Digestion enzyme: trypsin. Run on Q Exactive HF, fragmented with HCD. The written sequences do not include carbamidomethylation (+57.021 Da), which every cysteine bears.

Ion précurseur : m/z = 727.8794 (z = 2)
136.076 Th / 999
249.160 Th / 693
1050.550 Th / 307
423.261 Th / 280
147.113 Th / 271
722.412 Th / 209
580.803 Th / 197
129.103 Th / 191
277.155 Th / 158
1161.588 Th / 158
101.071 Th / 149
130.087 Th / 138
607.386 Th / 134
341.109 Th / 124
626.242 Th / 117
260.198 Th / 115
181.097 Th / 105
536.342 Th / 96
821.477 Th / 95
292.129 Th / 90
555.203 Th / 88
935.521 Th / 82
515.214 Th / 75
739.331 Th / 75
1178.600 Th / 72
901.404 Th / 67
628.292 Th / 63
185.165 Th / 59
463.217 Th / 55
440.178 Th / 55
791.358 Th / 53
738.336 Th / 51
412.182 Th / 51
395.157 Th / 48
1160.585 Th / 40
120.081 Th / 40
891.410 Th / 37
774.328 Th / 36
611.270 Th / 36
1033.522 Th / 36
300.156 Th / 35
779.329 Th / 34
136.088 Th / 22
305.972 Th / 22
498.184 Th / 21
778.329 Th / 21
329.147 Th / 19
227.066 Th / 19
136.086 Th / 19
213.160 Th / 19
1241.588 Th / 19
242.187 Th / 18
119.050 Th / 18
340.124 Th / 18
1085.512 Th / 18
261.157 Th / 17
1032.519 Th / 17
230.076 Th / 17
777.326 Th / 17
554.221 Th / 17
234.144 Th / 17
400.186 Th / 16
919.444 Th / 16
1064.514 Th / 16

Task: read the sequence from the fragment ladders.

Precursor neutral mass is 1453.744 Da (m/z 727.8794, charge state 2+).

With water plus a proton (19.018) as the starting point, the y ladder from the C-terminus reads:
y1 147.113: +128.095 = K
y2 260.198: +113.085 = L/I
y3 423.261: +163.063 = Y
y4 536.342: +113.081 = L/I
y5 607.386: +71.044 = A
y6 722.412: +115.026 = D
y7 821.477: +99.065 = V
y8 935.521: +114.044 = N
y9 1050.550: +115.029 = a gap consistent with D
y10 1178.600: +128.050 = Q
From the last y ion up to MH+: 276.15 = possibly L/I + Y (order not shown)

Series: b; read from: N-terminus; start: a proton (1.007):
b2 277.155: +276.148 = possibly L/I + Y (order not shown)
b(n) 1032.519: +755.364 = residues not identified by this step
From the end of the b ladder to the whole peptide (MH+, less water): 404.22 = residues not identified by this step

The steps fix (276.148 Da)Q(115.029 Da)NVDALYLK, where a mass stands for residues that they leave open. Leu and Ile weigh the same, so both are written L.

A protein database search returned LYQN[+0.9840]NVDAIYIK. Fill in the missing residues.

276.148: LY, 276.147 by calculation
115.029: N[+0.9840], 115.027 by calculation
The whole peptide comes to 1453.745 Da, against 1453.744 measured.

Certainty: firm, 98%
Peak identities:
  101.071 immonium Q
  129.103 y1-H2O+
  130.087 y1-NH3+
  136.076 immonium Y
  147.113 y1+
  230.076 int N[+0.9840]N
  242.187 y2-H2O+
  249.160 a2+
  260.198 y2+
  277.155 b2+
  292.129 int YQ
  300.156 int DAI
  329.147 int N[+0.9840]NV
  400.186 int NVDA
  423.261 y3+
  463.217 int DAIY
  536.342 y4+
  580.803 y10-H2O++
  607.386 y5+
  722.412 y6+
  821.477 y7+
  901.404 b8-H2O+
  935.521 y8+
  1032.519 b9+
  1033.522 y9-NH3+
  1050.550 y9+
  1160.585 y10-H2O+
  1161.588 y10-NH3+
  1178.600 y10+